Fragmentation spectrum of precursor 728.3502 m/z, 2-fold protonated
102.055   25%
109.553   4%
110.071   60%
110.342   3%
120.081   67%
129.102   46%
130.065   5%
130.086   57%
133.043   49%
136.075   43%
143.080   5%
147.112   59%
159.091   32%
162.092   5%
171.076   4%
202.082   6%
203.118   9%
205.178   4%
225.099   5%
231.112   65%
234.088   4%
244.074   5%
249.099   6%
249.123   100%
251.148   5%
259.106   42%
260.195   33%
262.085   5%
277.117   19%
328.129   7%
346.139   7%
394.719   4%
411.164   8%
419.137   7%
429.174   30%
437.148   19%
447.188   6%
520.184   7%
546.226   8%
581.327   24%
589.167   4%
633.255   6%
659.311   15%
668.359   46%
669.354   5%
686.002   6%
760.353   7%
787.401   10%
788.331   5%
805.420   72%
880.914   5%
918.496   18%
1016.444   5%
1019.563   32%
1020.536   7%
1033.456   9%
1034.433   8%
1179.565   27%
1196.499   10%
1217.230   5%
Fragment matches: y1 at 147.11 | y2 at 260.20 | y5 at 581.33 | y6 at 668.36 | y7 at 805.42 | y8 at 918.50 | y9 at 1019.56 | y10 at 1179.57 | b2 at 277.12 | b3 at 437.15 | b6 at 788.33 | b10 at 1196.50 | y1-H2O at 129.10 | y1-NH3 at 130.09 | y7-H2O at 787.40 | b2-H2O at 259.11 | b3-H2O at 419.14 | b4-H2O at 520.18 | a1 at 102.06 | a2 at 249.12 | int. HS at 225.10 | int. C[+57.0215]T-CO at 234.09 | int. C[+57.0215]T-H2O at 244.07 | int. IH at 251.15 | int. C[+57.0215]T at 262.09 | immonium H at 110.07 | immonium F at 120.08 | immonium C(cam) at 133.04 | immonium Y at 136.08
Sequence: [+42.0106]-SFC[+57.0215]TIHSTGYLK
Assignment confidence: fairly high
Alternatives: -
Modifications: acetylation on the N-terminus and carbamidomethylation on C3 | Chemical formula: C65H98N16O20S | Calculated monoisotopic mass: 1454.6864 Da | Error: -0.4 ppm | Backbone bonds with an ion: 8 of 11 | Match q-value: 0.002 | Protein's organism: Homo sapiens | Observed mass: 1454.686 Da

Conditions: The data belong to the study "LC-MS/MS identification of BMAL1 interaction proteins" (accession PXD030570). Derived from Homo sapiens. Proteins were digested with trypsin. Acquired on Q Exactive with HCD.